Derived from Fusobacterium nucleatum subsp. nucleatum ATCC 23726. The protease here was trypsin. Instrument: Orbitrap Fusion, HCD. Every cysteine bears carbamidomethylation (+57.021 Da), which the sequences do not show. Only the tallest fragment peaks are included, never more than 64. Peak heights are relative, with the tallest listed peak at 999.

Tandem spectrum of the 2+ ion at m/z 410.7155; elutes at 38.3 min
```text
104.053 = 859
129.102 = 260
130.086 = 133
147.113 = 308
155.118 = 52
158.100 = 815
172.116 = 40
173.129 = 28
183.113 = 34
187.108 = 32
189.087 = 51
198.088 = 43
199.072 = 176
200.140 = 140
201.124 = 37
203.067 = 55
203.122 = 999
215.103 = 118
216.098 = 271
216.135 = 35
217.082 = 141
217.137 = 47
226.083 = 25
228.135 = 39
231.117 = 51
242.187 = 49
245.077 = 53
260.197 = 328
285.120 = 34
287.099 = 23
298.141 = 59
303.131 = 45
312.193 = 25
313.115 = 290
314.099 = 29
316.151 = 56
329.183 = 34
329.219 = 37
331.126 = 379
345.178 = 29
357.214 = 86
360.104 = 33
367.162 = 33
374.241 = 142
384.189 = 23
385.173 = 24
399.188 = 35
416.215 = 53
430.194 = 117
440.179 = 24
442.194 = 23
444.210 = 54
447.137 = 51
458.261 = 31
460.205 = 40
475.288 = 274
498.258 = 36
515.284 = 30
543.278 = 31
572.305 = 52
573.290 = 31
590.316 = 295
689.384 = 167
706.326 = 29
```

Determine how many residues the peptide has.
7 residues long.

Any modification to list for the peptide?
No modification to report.

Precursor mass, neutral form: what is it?
819.416 Da; that is (m/z − 1.00728) times 2.

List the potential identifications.
1) MVDTNIK, probability 0.99

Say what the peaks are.
immonium M at 104.053 | y1-H2O at 129.102 | y1-NH3 at 130.086 | y1 at 147.113 | int VD-CO at 187.108 | int DT-CO at 189.087 | int TN-H2O at 198.088 | int DT-H2O at 199.072 | int NI-CO at 200.140 | a2 at 203.122 | int VD at 215.103 | int TN at 216.098 | int DT at 217.082 | int NI at 228.135 | b2 at 231.117 | y2-H2O at 242.187 | y2 at 260.197 | int VDT-H2O at 298.141 | int DTN-H2O at 313.115 | int VDT at 316.151 | int TNI at 329.183 | int DTN at 331.126 | y3-NH3 at 357.214 | y3 at 374.241 | int VDTN at 430.194 | int DTNI at 444.210 | y4-NH3 at 458.261 | y4 at 475.288 | y5-H2O at 572.305 | y5-NH3 at 573.290 | y5 at 590.316 | y6 at 689.384

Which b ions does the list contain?
b2.

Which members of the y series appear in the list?
y1, y2, y3, y4, y5 and y6.

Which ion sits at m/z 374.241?
The m/z 374.241 peak is y3, meaning the last 3 residues (NIK), charge 1+.

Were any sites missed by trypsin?
Missed sites: 0.